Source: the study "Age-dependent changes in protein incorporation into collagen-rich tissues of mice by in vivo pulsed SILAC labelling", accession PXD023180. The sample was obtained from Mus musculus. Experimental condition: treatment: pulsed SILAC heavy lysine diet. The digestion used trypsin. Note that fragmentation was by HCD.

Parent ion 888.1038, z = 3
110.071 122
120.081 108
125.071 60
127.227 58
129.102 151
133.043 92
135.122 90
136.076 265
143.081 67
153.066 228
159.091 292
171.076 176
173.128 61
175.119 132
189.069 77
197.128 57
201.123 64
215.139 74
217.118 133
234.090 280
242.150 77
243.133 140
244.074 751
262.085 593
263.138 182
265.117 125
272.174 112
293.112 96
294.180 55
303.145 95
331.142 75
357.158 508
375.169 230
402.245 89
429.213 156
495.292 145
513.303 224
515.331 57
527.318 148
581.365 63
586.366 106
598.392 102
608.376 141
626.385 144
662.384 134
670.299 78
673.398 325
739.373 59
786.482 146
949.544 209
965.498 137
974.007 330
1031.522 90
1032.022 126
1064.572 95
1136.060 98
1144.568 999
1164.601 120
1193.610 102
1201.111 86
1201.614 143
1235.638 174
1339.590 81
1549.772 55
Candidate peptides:
1. C[+57.0215]TLPEDQRLPC[+57.0215]VEDYLSAILNR 99%
PTMs: carbamidomethylation on C1 and carbamidomethylation on C11
Theoretical neutral mass: 2661.2891 Da
Precursor mass error: +0.2 ppm
Explained intensity: 60%
Backbone bonds with an ion: 14 of 21
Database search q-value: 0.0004
Taxon: Mus musculus
Residues the ladder does not order: C1-T2, P4-E5, Q7-L9, P10-V12, L20-N21
Assigned peaks: 133.043 -> a1, 136.076 -> immonium Y, 173.128 -> internal LS-CO, 175.119 -> y1, 197.128 -> internal TL-H2O, 201.123 -> internal LS, 215.139 -> internal TL, 234.090 -> a2, 244.074 -> b2-H2O, 262.085 -> b2, 357.158 -> b3-H2O, 375.169 -> b3, 402.245 -> y3, 515.331 -> y4, 586.366 -> y5, 673.398 -> y6, 739.373 -> internal PEDQRL, 786.482 -> y7, 949.544 -> y8, 965.498 -> y16-NH3 2+, 974.007 -> y16 2+, 1031.522 -> y17 2+, 1032.022 -> y17 2+ 13C, 1064.572 -> y9, 1136.060 -> y19-NH3 2+, 1144.568 -> y19 2+, 1193.610 -> y10, 1201.111 -> y20 2+, 1201.614 -> y20 2+ 13C, 1549.772 -> y13